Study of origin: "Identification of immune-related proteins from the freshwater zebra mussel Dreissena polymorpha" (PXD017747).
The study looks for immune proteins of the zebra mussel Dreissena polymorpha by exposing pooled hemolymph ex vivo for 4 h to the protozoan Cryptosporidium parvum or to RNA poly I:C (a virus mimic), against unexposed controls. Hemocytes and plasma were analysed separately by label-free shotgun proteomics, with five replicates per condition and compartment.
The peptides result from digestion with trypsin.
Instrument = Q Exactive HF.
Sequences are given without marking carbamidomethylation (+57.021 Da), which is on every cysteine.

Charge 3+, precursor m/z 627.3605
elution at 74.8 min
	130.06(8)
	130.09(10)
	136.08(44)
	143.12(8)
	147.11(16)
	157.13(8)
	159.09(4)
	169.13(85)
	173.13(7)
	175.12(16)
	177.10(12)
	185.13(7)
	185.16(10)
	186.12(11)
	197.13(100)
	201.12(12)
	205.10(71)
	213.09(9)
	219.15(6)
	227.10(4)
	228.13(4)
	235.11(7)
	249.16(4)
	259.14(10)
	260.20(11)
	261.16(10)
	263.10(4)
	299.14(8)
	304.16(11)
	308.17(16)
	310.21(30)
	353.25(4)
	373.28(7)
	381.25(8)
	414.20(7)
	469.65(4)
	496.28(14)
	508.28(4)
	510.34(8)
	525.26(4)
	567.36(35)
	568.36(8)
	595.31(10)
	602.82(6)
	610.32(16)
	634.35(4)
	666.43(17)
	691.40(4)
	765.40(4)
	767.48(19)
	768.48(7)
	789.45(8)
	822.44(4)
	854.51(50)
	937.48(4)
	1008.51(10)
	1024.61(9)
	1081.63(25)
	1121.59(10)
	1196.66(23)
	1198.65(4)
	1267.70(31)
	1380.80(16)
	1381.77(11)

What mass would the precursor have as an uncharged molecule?
First m/z − 1.00728, then × 3: 1879.060 Da.

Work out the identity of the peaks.
147.11 [y1], 260.20 [y2], 373.28 [y3], 510.34 [y4], 567.36 [y5], 666.43 [y6], 767.48 [y7], 854.51 [y8], 1024.61 [y10], 1081.63 [y11], 1196.66 [y12], 1267.70 [y13], 634.35 [y13(2+)], 1380.80 [y14], 205.10 [b2], 304.16 [b3], 130.09 [y1-17], 177.10 [a2], 228.13 [int GGI], 308.17 [int GHI], 310.21 [int PVI], 381.25 [int PVIA], 496.28 [int PVIAD]

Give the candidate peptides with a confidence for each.
FGVPVIADGGISTVGHIIK - 0.99

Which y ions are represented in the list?
y1, y2, y3, y4, y5, y6, y7, y8, y10, y11, y12, y13 and y14.

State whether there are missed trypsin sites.
No.